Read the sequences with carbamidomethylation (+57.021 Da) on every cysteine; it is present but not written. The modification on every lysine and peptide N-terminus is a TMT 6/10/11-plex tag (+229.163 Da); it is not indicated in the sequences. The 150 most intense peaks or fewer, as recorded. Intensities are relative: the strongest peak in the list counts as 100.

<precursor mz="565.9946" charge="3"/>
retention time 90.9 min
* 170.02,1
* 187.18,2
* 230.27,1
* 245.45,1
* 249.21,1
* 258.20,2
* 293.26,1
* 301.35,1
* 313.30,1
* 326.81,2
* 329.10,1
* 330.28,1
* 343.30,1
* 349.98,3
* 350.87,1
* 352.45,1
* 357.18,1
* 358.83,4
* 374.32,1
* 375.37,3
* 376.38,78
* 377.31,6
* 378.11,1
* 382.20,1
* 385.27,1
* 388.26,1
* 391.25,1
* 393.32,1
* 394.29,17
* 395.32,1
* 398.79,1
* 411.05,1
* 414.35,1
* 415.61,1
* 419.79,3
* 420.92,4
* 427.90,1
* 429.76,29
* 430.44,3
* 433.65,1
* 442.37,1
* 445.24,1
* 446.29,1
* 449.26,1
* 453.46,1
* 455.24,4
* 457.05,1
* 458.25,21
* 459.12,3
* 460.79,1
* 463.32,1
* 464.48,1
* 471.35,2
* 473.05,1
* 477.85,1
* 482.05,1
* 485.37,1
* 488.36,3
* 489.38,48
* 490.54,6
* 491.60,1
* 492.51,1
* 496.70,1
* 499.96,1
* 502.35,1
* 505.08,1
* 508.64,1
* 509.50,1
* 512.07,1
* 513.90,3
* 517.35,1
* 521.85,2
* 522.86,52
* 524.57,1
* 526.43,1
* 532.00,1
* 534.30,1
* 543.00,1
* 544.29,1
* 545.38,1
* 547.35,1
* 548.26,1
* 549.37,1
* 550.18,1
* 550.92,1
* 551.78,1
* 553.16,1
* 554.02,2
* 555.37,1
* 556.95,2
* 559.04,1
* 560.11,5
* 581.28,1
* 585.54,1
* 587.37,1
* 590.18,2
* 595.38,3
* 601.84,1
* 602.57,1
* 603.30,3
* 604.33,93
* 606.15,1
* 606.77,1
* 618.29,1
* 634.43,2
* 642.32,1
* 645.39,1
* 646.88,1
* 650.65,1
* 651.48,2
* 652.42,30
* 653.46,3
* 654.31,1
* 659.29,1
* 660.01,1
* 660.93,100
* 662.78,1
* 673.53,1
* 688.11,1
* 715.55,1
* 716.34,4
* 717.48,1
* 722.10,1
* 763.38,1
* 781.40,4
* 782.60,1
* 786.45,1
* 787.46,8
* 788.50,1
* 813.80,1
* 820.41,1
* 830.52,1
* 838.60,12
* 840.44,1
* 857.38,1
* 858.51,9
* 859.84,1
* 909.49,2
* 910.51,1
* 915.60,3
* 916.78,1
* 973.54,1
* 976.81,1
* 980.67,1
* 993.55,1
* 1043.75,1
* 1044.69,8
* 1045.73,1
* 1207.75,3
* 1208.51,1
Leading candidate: GSAGTLAAGEYLK
Probability correct: 99%
Lower-ranked matches: none
PTMs: only the fixed ones; Monoisotopic mass: 1694.9609 Da; Cleavages seen: 8 of 12; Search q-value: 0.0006; From protein: Trehalase (PAPYR_6111, A0ABQ8UFV5); Location: 824-836; Observed mass: 1694.962 Da; Residues the ladder does not order: G1-T5
Annotated peaks:
- y(1), 376.38
- y(2), 489.38
- y(3), 652.42
- y(3)^2+, 326.81
- y(4), 781.40
- y(5), 838.60
- y(5)^2+, 419.79
- y(6)^2+, 455.24
- b(5), 603.30
- b(6), 716.34
- b(6)^2+, 358.83
- b(7), 787.46
- b(7)^2+, 394.29
- b(8), 858.51
- b(8)^2+, 429.76
- b(9), 915.60
- b(9)^2+, 458.25
- b(10), 1044.69
- b(10)^2+, 522.86
- b(11), 1207.75
- b(11)^2+, 604.33
- b(12)^2+, 660.93
- y(3)-H2O, 634.43
- b(8)-H2O^2+, 420.92
- b(10)-H2O^2+, 513.90
- b(11)-H2O^2+, 595.38
- precursor-H2O^3+, 560.11
- y(1) isotope, 377.31
- y(2) isotope, 490.54
- y(3) isotope, 653.46
- b(6) isotope, 717.48
- y(4) isotope, 782.60
- b(7) isotope, 788.50
- b(9) isotope, 916.78
- b(10) isotope, 1045.73

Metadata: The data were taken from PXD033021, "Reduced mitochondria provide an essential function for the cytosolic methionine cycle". The sample is from Paratrimastix pyriformis. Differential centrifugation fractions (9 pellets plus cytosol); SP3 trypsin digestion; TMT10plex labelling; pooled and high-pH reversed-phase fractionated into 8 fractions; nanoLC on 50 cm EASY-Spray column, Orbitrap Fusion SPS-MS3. Sample conditions: material: cells; tmt channels: differential centrifugation subcellular fractions (LOPIT). Proteins were digested with trypsin. Mass spectrometer: Orbitrap Fusion. Fragmentation method: CID. Fragments were measured at unit resolution, so match them within 0.5 m/z.